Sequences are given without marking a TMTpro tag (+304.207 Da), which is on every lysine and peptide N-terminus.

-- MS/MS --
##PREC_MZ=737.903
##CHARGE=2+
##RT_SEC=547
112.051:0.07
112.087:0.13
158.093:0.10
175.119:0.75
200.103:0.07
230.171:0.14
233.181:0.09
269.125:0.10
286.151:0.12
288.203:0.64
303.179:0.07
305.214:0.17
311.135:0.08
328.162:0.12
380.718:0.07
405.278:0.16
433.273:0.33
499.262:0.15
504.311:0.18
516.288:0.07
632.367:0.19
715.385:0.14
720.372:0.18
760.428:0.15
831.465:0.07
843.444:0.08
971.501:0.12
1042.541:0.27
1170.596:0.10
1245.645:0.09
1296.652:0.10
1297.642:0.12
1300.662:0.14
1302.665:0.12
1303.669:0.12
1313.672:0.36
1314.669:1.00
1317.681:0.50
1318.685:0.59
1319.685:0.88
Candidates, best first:
1. QAQQAQNVQR, almost certain, 99%
Elemental formula: C54[13C]7H104N20[15N]2O20
Explained intensity: 38%
Cleavages seen: 8 of 9
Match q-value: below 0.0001
Observed mass: 1473.791 Da
Order not fixed by the main ion series: N7-V8
Identified fragments: immonium R-17 (112.087) | y1-17 (158.093) | y1 (175.119) | y2-17 (286.151) | y2 (303.179) | tag ion (305.214) | AQQ internal (328.162) | a1 (405.278) | b1 (433.273) | y4-17 (499.262) | b2 (504.311) | y4 (516.288) | b3 (632.367) | y6 (715.385) | b4 (760.428) | b5 (831.465) | y7 (843.444) | y8 (971.501) | y9 (1042.541)

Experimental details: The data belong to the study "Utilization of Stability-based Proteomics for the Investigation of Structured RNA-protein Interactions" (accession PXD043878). Sample species: Homo sapiens. Proteins were digested with trypsin. The spectra come from Orbitrap Exploris 480, and fragmentation was by HCD.